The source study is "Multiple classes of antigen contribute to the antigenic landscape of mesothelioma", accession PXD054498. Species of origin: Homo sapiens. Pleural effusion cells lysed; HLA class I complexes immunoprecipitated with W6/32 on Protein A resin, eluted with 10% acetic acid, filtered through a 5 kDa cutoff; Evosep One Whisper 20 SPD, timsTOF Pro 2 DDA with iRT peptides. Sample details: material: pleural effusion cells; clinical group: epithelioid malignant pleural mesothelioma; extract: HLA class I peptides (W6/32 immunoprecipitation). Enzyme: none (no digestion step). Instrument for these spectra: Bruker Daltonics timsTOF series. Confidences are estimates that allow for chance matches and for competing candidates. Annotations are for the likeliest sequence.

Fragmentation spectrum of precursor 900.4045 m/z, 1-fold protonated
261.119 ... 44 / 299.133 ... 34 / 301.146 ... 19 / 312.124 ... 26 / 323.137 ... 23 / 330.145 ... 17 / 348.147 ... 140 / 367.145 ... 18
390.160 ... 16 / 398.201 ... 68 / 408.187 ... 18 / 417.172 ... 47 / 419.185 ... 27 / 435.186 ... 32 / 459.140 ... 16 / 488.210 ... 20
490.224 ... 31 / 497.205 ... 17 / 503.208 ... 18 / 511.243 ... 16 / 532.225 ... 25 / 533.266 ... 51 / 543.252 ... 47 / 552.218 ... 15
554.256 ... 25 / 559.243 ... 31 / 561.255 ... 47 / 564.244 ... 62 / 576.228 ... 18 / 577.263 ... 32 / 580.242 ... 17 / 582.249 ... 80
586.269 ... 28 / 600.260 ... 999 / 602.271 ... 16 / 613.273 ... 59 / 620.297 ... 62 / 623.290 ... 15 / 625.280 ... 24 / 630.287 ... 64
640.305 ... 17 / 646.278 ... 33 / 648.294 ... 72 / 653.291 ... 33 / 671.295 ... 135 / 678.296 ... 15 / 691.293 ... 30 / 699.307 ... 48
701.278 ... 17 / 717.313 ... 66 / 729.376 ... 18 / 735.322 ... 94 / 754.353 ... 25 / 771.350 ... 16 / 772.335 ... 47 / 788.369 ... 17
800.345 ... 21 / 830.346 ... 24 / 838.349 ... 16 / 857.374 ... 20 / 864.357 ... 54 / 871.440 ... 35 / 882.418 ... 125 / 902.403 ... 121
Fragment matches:
261.119,PY internal
301.146,b4
330.145,PYS-H2O internal
348.147,PYS internal
398.201,b5
419.185,APYS internal
435.186,PYSS internal
503.208,y4
533.266,a6
543.252,b6-H2O
561.255,b6
582.249,y5-H2O
600.260,y5
620.297,a7
630.287,b7-H2O
648.294,b7
653.291,y6-H2O
671.295,y6
717.313,b8-H2O
735.322,b8
Likeliest peptide: TGAAPYSSF
Estimated confidence: 0.99
Other candidates: none in contention
Modified residues: none
Molecular formula: C41H57N9O14
Theoretical neutral mass: 899.4025 Da
Precursor error: -5.9 ppm
Cleavages seen: 6 of 8
Species: Homo sapiens
Order taken from the database: T1-A3